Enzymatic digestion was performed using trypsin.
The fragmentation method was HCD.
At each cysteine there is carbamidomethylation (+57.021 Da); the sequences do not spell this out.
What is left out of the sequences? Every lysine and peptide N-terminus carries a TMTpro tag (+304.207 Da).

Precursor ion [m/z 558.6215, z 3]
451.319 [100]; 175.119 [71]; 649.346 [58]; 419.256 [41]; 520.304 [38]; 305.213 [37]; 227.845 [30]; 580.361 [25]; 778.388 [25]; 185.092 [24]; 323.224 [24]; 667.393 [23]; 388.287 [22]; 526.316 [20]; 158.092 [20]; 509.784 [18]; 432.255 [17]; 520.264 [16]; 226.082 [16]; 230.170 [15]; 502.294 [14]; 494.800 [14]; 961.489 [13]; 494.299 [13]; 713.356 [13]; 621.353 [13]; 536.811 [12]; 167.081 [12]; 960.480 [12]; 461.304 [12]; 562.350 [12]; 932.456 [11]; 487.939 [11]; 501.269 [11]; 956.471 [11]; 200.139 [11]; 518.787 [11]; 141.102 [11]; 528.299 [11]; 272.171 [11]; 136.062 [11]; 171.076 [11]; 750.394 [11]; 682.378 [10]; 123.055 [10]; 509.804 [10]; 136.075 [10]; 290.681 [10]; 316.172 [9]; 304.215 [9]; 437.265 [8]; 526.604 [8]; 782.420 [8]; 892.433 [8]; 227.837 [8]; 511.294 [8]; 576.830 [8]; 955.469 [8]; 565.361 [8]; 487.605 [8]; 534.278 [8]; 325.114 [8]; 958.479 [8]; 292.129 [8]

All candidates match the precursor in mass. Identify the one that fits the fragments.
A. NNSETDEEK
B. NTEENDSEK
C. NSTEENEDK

NTEENDSEK, candidate B. Number of matched b and y ions: 4 for A, 10 for B and 2 for C.

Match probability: 0.99
Fragment assignments:
451.32  y1
649.35  b3
419.26  b1
520.30  b2
305.21  whole tag
580.36  y2
778.39  b4
667.39  y3
502.29  b2-H2O
621.35  a3
562.35  y2-H2O
750.39  a4
290.68  y2²⁺
782.42  y4
892.43  b5